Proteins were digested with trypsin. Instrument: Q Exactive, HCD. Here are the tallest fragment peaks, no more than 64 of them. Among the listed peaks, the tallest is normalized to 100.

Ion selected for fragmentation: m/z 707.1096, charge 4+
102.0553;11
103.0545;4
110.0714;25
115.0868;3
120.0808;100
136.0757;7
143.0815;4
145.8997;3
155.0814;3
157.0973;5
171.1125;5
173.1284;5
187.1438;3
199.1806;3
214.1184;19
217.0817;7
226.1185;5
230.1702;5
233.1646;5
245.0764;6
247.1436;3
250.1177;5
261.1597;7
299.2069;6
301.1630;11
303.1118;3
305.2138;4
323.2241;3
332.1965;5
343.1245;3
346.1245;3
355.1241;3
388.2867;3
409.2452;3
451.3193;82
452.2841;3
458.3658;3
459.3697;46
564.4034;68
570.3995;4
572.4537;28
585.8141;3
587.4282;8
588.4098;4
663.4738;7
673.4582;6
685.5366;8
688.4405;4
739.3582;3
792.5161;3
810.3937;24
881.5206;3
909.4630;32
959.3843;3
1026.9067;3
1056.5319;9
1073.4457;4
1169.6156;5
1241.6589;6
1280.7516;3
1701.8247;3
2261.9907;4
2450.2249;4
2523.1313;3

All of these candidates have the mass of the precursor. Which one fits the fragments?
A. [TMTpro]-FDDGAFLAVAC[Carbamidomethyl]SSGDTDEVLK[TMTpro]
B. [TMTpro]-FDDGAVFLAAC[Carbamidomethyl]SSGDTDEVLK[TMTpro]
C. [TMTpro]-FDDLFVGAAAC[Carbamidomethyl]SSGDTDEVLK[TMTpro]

Answer B: [TMTpro]-FDDGAVFLAAC[Carbamidomethyl]SSGDTDEVLK[TMTpro].

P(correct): 99%
Fragment annotation: 451.3193 [y1], 564.4034 [y2], 663.4738 [y3], 792.5161 [y4], 452.2841 [b1], 739.3582 [b4], 810.3937 [b5], 909.4630 [b6], 1056.5319 [b7], 1169.6156 [b8], 115.0868 [int. AA-CO], 143.0815 [int. AA], 171.1125 [int. AV], 217.0817 [int. DT], 233.1646 [int. FL-CO], 245.0764 [int. DE], 247.1436 [int. VF], 261.1597 [int. FL], 303.1118 [int. AAC[Carbamidomethyl]], 332.1965 [int. FLA], 346.1245 [int. TDE], 102.0553 [imm. E], 120.0808 [imm. F], 305.2138 [tag ion]